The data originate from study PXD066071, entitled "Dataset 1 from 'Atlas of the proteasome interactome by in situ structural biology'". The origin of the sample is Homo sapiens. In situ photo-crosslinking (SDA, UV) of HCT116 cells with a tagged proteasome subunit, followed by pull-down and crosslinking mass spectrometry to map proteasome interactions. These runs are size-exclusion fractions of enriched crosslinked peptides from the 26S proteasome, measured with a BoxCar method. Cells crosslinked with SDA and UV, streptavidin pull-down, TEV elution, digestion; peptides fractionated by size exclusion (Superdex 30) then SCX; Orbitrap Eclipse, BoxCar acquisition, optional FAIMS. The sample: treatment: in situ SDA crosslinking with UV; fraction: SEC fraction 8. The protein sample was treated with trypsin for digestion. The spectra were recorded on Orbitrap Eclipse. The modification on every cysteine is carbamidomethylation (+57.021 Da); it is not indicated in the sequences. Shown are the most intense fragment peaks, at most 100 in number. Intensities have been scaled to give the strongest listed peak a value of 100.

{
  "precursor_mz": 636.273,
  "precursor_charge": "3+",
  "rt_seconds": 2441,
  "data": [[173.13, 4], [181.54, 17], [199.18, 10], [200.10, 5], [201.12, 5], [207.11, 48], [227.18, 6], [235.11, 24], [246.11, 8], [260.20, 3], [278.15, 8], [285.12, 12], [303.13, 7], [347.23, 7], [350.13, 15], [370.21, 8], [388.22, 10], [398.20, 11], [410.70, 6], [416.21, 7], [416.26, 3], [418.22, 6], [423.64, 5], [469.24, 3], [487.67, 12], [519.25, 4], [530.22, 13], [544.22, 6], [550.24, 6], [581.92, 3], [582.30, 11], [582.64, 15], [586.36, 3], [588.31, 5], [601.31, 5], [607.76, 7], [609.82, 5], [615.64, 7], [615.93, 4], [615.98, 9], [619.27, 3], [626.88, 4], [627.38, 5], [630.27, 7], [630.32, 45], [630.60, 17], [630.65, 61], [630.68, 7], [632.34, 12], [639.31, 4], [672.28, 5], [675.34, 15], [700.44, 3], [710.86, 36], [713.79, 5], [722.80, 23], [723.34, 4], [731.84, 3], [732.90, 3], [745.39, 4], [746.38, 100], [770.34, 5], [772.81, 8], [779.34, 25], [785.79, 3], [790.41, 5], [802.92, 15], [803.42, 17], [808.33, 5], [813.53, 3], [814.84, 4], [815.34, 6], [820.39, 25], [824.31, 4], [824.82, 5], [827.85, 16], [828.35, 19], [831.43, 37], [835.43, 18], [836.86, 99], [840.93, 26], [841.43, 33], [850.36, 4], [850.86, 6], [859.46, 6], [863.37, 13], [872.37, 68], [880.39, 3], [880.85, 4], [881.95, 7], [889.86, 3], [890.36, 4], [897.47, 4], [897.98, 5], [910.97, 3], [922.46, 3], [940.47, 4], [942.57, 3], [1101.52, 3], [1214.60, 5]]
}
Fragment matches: none
Candidates: not identified